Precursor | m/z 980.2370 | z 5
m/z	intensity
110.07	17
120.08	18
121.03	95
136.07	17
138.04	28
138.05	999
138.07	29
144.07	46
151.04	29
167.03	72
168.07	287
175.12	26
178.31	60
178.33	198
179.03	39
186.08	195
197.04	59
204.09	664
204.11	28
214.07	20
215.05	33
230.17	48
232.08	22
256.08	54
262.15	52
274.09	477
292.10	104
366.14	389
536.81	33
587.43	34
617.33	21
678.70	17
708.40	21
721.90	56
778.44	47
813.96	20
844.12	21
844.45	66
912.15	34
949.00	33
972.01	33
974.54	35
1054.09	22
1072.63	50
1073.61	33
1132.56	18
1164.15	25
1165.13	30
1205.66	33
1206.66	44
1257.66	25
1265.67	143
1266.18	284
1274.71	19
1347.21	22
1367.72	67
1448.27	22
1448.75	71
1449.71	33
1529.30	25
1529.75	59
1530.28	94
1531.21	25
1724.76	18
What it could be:
  (+229.16)-K(+229.16)LC(+57.02)PDC(+57.02)PLLAPLN(+2569.90)DSR [highly likely]
Modified residues: a TMT 6/10/11-plex tag on the N-terminus, a TMT 6/10/11-plex tag on K1, carbamidomethylation on C3, carbamidomethylation on C6 and an N-glycan of composition HexNAc5Hex6NeuAc2 on N13 | Formula: C193[13C]8H332N32[15N]2O100S2 | Theoretical neutral mass: 4896.1589 Da | Backbone bonds with an ion: 7 of 15 | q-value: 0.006 | Protein: Alpha-2-HS-glycoprotein (AHSG, P12763) | Protein's organism: Bos taurus | Residues whose order the peaks leave open: L2-D5, C6-L8, P11-D14
Identified fragments: 138.05 -> ox HexNAc fragment, 144.07 -> ox HexNAc fragment, 168.07 -> ox HexNAc-2H2O, 175.12 -> y_1, 186.08 -> ox HexNAc-H2O, 204.09 -> ox HexNAc, 230.17 -> intact tag, 262.15 -> y_2, 274.09 -> ox NeuAc-H2O, 292.10 -> ox NeuAc, 366.14 -> ox HexHexNAc, 536.81 -> b_5++, 587.43 -> b_1, 721.90 -> b_8++, 778.44 -> b_9++, 813.96 -> b_10++, 844.12 -> Y1+++, 1072.63 -> b_5, 1164.15 -> Y0++, 1265.67 -> Y1++, 1266.18 -> Y1++ iso1, 1449.71 -> y_13-H2O

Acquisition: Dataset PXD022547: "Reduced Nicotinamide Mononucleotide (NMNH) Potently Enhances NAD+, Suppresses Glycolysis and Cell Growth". The sample material stems from Homo sapiens. Sample conditions: material: cultured cells. The protein sample was treated with trypsin for digestion. Instrument: Orbitrap Fusion Lumos (fragmentation by HCD).